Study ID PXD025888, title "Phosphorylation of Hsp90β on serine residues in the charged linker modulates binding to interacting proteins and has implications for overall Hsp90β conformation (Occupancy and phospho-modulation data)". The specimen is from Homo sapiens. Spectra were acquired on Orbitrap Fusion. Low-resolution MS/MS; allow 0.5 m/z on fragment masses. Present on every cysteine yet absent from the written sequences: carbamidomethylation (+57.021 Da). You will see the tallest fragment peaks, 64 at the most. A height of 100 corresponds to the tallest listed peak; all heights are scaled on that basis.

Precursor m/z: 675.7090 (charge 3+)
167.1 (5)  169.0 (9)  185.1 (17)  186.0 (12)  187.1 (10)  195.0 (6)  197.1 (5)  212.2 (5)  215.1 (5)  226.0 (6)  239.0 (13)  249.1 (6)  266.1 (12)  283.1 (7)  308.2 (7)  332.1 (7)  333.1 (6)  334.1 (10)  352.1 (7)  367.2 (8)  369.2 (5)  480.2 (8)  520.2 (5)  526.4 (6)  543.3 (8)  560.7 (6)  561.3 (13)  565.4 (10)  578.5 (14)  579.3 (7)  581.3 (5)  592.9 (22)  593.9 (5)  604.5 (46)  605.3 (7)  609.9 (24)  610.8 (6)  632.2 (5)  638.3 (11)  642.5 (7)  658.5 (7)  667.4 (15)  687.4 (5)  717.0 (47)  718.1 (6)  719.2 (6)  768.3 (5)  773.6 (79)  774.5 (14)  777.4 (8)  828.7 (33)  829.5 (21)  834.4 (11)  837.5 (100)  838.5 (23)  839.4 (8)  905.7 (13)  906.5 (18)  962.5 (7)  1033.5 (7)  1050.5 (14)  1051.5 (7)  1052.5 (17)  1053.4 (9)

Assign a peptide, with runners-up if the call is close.
ITHQIVDR(+10)PGQQTSVIGR(+10) [firm]

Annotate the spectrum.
{"167.1": "y1-H2O", "185.1": "y1", "197.1": "b2-H2O", "215.1": "b2", "334.1": "b3-H2O", "352.1": "b3", "480.2": "b4", "565.4": "a5", "604.5": "y16 3+", "609.9": "y11 2+", "638.3": "y17 3+", "642.5": "y6", "667.4": "y12 2+", "717.0": "y13 2+", "773.6": "y14 2+", "777.4": "b14-H2O 2+", "837.5": "y15 2+", "905.7": "y16 2+", "1052.5": "y10", "1053.4": "y10 M+1"}

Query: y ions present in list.
y1, y6, y10, y11, y12, y13, y14, y15, y16 and y17.

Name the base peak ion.
The ion at m/z 837.5 is y15 2+, corresponding to the last 15 residues (QIVDRPGQQTSVIGR), charge 2+.

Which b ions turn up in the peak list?
b2, b3 and b4.